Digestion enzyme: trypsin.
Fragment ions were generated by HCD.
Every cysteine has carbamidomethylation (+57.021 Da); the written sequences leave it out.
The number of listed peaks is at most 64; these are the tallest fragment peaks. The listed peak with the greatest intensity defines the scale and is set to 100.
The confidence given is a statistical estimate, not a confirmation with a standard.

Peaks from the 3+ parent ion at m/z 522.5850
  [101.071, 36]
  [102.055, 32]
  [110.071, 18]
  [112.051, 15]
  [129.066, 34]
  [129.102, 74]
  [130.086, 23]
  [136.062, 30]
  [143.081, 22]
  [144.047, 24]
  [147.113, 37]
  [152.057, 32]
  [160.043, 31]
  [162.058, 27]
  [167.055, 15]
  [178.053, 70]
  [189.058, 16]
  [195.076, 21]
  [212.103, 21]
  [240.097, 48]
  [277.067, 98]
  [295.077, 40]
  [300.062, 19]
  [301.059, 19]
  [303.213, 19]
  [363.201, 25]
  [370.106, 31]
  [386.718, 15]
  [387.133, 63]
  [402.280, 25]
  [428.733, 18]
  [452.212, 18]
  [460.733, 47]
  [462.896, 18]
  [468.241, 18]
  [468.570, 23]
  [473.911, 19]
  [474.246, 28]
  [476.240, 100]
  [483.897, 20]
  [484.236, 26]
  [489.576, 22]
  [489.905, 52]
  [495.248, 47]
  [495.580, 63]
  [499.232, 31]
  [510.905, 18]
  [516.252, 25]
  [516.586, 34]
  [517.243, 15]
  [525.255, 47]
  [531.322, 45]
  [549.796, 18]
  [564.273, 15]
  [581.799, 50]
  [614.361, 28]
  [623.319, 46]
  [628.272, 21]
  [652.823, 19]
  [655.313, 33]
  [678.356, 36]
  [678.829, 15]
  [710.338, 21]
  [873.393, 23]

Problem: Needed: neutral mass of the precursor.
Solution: M = (m/z − 1.00728) × 3 = 1564.733 Da.

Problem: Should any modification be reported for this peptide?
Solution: Yes, this peptide has oxidation on M3 and oxidation on M8.

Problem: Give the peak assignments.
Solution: y1 +K = 147.113; y2 +R = 303.213; y3 +V = 402.280; y4 +E = 531.322; y5 +M[+15.9949] = 678.356; y7^2 +NQ = 460.733; y8^2 +E = 525.255; y9^2 +L = 581.799; y10^2 +M[+15.9949] = 655.313; b4 = 517.243; y1-H2O = 129.102; y1-NH3 = 130.086; y5-CH4SO = 614.361; y7-CH4SO^2 = 428.733; y8-H2O^2 = 516.252; y9-CH4SO^2 = 549.796; y11-H2O^2 = 710.338; b2-NH3 = 240.097; b3-NH3 = 387.133; b4-H2O = 499.232; b5-H2O = 628.272; a1 = 101.071; precursor-H2O^3 = 516.586; imm(E) = 102.055

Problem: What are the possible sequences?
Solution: QQM[+15.9949]LENQM[+15.9949]EVRK (firm, 99%)

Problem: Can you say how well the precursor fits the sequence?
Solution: Against the calculated m/z of 522.5852, the error is -0.4 ppm.

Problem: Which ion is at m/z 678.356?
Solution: Ion y5 is the peak at m/z 678.356: the last 5 residues (MEVRK), charge 1+.

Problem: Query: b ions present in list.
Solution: b4.

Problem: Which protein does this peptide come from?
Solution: Spectrin beta chain, non-erythrocytic 1 (SPTBN1, Q01082), residues 1422 to 1433.